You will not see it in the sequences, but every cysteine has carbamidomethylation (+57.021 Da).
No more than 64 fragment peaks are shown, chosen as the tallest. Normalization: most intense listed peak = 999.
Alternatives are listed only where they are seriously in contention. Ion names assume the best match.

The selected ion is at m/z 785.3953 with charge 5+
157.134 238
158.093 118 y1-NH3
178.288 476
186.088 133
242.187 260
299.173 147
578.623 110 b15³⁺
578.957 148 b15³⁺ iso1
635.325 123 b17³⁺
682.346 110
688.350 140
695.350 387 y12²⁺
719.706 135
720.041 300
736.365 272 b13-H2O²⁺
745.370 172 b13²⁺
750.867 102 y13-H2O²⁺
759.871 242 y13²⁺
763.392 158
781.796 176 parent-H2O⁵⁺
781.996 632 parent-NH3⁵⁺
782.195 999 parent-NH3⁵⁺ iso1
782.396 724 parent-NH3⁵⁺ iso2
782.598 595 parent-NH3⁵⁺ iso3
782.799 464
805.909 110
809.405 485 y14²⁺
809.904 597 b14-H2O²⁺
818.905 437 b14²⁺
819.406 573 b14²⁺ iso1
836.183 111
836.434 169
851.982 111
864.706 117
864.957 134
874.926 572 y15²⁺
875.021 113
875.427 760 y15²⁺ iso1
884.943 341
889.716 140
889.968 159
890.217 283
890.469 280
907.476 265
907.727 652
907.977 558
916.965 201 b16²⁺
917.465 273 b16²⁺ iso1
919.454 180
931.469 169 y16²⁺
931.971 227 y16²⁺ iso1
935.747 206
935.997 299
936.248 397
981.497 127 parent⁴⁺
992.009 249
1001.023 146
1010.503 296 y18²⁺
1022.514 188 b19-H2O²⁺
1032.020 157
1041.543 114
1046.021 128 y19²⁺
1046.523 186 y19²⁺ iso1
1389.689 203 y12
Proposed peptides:
1. RLIDYGFHAPTMSFPVAGTLMVEPTESESKVELDR [0.90]
Modified residues: none
Elemental formula: C174H272N44O55S2
Error: +3.1 ppm
Matched intensity: 57%
Backbone bonds with an ion: 10 of 34
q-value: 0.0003
Source protein: Glycine dehydrogenase (decarboxylating) (gcvP, Q8XD33)
Position in protein: 836-870
Neutral mass: 3921.940 Da

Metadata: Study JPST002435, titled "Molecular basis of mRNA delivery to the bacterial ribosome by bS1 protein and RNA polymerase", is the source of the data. Derived from Escherichia coli. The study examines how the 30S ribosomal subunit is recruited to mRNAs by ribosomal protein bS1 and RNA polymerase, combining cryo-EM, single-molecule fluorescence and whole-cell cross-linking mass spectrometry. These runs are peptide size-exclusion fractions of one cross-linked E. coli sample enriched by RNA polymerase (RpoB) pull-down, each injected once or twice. Conditions of this sample: fraction: peptide SEC fraction 5. The peptides come from proteins digested with trypsin. The spectra come from Orbitrap Fusion Lumos, and fragmentation was by HCD.